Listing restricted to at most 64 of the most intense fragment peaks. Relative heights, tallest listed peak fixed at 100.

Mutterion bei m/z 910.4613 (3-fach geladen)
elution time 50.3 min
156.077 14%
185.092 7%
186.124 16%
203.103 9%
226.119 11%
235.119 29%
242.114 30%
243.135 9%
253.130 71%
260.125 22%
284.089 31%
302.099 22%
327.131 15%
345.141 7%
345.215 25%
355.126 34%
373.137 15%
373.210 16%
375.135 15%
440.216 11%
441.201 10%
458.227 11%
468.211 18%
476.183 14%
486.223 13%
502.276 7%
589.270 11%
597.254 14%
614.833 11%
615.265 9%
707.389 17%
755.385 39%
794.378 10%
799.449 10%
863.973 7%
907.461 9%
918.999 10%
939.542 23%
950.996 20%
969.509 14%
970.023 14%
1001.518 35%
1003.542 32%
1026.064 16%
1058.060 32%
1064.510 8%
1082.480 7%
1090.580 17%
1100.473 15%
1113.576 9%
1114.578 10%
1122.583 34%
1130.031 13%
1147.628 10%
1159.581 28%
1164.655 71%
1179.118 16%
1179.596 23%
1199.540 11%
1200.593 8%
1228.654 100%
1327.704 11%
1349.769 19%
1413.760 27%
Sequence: EGDALELTC[+71.0371]EAIGKPQPVM[+15.9949]VTWVR [35%]; or something else [65%]
Measured neutral mass: 2728.362 Da
Peak annotations: int(GK) at 186.12, int(PQ) at 226.12, int(LE) at 243.14, b3-H2O at 284.09, b3 at 302.10, a4 at 345.14, b4-H2O at 355.13, b4 at 373.14, int(C[+71.0371]EA) at 375.14, a5 at 458.23, b5-H2O at 468.21, int(TC[+71.0371]EA) at 476.18, b5 at 486.22, y8(2+) at 502.28, b6-H2O at 597.25, y10(2+) at 614.83, b6 at 615.27, y12(2+) at 707.39, y14(2+) at 799.45, y15(2+) at 863.97, y16-CH4SO(2+) at 919.00, y8-CH4SO at 939.54, y16(2+) at 951.00, y17(2+) at 1001.52, y8 at 1003.54, y18-CH4SO(2+) at 1026.06, y18(2+) at 1058.06, y19-CH4SO(2+) at 1090.58, y9-NH3 at 1114.58, y19(2+) at 1122.58, y10-CH4SO at 1164.66, y20(2+) at 1179.12, y10 at 1228.65, y12-CH4SO at 1349.77, y12 at 1413.76

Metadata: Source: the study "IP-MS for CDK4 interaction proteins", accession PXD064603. organism=Homo sapiens. Recorded for this sample: strain: HEK-293T; material: cells; genotype: Flag empty vector; treatment: anti-Flag immunoprecipitation; time: 48 h after transfection; extract: Flag M2-agarose pull-down, SDS-PAGE. enzyme=trypsin. Instrument used: Orbitrap Fusion Lumos. Fragmentation used: HCD.